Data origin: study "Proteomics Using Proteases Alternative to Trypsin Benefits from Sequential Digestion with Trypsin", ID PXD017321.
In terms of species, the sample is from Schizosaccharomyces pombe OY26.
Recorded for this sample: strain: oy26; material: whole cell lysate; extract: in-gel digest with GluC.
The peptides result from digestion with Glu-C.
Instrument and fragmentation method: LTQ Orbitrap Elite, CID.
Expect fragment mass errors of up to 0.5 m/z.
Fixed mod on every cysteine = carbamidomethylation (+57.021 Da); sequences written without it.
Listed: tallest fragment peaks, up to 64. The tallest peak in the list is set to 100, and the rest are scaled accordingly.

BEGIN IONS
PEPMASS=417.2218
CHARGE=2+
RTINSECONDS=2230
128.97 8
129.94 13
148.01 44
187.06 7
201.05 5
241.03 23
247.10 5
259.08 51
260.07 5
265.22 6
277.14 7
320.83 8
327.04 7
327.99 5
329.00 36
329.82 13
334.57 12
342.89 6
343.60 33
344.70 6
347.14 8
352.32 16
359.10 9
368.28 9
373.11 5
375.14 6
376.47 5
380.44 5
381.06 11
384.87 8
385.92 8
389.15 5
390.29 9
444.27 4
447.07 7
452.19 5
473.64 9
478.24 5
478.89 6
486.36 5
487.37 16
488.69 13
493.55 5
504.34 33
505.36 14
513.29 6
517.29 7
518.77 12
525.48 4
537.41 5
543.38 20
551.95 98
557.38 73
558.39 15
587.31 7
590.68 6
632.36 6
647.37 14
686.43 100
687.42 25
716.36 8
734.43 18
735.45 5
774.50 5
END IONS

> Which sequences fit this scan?
VSRTIEE (prob. 0.95)

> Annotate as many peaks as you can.
686.43 = b(6); 557.38 = b(5); 148.01 = y(1); 687.42 = b(6) M+1; 734.43 = y(6); 558.39 = b(5) M+1; 647.37 = y(5); 390.29 = y(3); 716.36 = y(6)-18; 277.14 = y(2); 187.06 = b(2); 735.45 = y(6) M+1; 444.27 = b(4)

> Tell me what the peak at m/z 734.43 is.
The signal at m/z 734.43 corresponds to y(6), namely the last 6 residues (SRTIEE), charge 1+.

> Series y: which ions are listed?
y1, y2, y3, y5 and y6.

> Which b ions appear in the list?
b2, b4, b5 and b6.